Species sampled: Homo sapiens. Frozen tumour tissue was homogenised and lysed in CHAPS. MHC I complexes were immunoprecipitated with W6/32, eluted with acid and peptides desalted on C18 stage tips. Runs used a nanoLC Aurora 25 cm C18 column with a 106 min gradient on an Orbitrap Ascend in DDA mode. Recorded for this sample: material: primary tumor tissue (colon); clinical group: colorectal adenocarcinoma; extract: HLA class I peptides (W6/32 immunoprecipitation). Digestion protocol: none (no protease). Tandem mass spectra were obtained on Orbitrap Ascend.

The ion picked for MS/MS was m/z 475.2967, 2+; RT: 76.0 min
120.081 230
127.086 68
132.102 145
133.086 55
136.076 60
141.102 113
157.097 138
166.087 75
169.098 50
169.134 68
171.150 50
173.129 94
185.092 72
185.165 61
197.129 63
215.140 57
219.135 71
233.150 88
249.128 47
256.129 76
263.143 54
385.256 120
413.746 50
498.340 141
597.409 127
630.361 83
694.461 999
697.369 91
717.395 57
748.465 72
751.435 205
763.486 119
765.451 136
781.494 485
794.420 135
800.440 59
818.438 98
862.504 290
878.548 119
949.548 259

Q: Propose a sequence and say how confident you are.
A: APSPVIPRL (prob. 99%)

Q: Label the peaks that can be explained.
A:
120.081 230 ?
127.086 68 ?
132.102 145 y1
133.086 55 ?
136.076 60 ?
141.102 113 a2
157.097 138 ?
166.087 75 ?
169.098 50 b2
169.134 68 int. PV-CO
171.150 50 ?
173.129 94 ?
185.092 72 ?
185.165 61 ?
197.129 63 int. PV
215.140 57 ?
219.135 71 ?
233.150 88 ?
249.128 47 ?
256.129 76 b3
263.143 54 ?
385.256 120 y3
413.746 50 ?
498.340 141 y4
597.409 127 y5
630.361 83 ?
694.461 999 y6
697.369 91 ?
717.395 57 ?
748.465 72 ?
751.435 205 ?
763.486 119 y7-H2O
765.451 136 ?
781.494 485 y7
794.420 135 ?
800.440 59 ?
818.438 98 ?
862.504 290 ?
878.548 119 y8
949.548 259 ?
Likely also present: SPGKIFSTL (2+), giving b2 185.09, y2 233.15, b6 630.36, b7 717.40, y7 765.45, b8 818.44, y8 862.50